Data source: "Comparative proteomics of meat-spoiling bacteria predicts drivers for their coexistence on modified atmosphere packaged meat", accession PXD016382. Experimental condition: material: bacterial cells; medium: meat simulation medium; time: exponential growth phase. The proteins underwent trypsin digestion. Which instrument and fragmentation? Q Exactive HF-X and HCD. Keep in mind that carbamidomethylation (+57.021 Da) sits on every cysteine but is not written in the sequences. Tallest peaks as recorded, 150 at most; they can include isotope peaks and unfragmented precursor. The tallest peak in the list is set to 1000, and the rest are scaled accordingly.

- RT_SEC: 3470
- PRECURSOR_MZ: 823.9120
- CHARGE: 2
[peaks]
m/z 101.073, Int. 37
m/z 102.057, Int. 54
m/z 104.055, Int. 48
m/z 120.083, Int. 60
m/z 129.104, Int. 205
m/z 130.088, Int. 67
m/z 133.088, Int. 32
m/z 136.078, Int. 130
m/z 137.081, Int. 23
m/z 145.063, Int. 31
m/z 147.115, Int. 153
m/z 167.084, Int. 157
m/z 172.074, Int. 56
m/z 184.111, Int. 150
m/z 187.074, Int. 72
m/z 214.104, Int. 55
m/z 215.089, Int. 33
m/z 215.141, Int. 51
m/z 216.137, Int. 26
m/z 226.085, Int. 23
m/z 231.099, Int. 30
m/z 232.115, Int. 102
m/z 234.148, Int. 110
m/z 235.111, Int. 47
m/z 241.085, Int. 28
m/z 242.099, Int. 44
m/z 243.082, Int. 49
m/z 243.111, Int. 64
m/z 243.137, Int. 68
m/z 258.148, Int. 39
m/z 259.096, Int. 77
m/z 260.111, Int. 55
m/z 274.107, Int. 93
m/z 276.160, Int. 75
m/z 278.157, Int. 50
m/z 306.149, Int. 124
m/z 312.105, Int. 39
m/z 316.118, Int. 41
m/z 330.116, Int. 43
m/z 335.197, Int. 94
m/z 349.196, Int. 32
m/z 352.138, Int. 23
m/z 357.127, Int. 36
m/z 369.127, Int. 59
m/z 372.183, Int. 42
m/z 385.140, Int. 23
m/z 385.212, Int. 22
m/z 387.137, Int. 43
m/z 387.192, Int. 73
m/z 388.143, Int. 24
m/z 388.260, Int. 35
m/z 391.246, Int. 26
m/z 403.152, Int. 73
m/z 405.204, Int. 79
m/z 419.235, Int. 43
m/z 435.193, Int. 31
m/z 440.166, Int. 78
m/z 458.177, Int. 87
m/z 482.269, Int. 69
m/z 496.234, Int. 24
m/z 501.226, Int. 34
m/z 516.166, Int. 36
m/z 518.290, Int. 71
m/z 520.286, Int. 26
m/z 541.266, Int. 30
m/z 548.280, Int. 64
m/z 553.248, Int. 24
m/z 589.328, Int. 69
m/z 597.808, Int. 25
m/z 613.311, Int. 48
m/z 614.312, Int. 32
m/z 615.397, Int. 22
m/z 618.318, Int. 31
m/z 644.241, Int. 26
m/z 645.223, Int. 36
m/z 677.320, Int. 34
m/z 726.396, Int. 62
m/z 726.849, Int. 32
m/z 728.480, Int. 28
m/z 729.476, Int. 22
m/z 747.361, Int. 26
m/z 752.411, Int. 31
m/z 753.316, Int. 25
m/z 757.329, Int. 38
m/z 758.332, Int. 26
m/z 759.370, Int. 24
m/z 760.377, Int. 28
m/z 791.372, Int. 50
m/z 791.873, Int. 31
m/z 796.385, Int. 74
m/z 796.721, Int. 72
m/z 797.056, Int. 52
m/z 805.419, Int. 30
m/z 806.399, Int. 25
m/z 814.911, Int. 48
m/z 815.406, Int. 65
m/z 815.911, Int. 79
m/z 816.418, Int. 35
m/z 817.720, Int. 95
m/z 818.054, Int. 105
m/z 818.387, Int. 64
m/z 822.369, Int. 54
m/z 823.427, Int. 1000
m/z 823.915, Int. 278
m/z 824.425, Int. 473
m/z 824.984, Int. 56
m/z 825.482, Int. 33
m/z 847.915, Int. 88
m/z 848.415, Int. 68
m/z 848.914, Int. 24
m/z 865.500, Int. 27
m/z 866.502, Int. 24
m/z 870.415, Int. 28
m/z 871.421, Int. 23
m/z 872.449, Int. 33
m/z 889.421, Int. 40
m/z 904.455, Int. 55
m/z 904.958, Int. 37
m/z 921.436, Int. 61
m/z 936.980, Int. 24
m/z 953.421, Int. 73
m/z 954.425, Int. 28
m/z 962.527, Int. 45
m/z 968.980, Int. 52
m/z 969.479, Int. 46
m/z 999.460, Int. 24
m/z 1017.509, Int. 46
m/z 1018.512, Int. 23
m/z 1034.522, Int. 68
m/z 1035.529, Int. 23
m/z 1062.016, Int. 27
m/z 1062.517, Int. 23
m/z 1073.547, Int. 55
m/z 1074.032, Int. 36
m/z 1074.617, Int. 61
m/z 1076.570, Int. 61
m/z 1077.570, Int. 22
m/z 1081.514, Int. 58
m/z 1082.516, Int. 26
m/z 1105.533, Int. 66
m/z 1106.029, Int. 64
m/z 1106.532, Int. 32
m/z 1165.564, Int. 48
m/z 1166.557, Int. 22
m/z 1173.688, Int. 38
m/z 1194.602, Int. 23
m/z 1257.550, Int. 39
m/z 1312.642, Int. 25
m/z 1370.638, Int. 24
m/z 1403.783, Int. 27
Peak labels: 101.07 [immonium Q] | 104.06 [immonium M] | 120.08 [immonium F] | 129.10 [y1-H2O] | 130.09 [y1-NH3] | 147.12 [y1] | 215.09 [a2] | 216.14 [y2-H2O] | 234.15 [y2] | 243.08 [b2] | 335.20 [y3] | 357.13 [b3] | 440.17 [b4-H2O] | 458.18 [b4] | 482.27 [y4] | 553.25 [b5-H2O] | 613.31 [y5] | 614.31 [y5 M+1] | 726.40 [y6] | 814.91 [p-H2O^2] | 815.41 [p-NH3^2] | 815.91 [p-NH3^2 M+1] | 816.42 [p-NH3^2 M+2] | 823.92 [p^2] | 921.44 [b8] | 962.53 [y8] | 1034.52 [b9] | 1035.53 [b9 M+1] | 1076.57 [y9] | 1077.57 [y9 M+1] | 1165.56 [b10] | 1166.56 [b10 M+1] | 1312.64 [b11]
Peptide call: (-17.03)-QMNTLNHVLMFTSK
Estimated confidence: high, 90%
Modifications: cyclisation to pyroglutamate on the N-terminus
Backbone bonds with an ion: 11 of 13
Observed mass: 1645.809 Da
Apparently also in the isolation window: QMSGEEILEEEIKEAQEM(+15.99)AMK (3+, m/z 823.72): 260.11 [b2] | 278.16 [y2] | 349.20 [y3] | 496.23 [y4] | 953.42 [y8] | 1081.51 [y9] | 1194.60 [y10]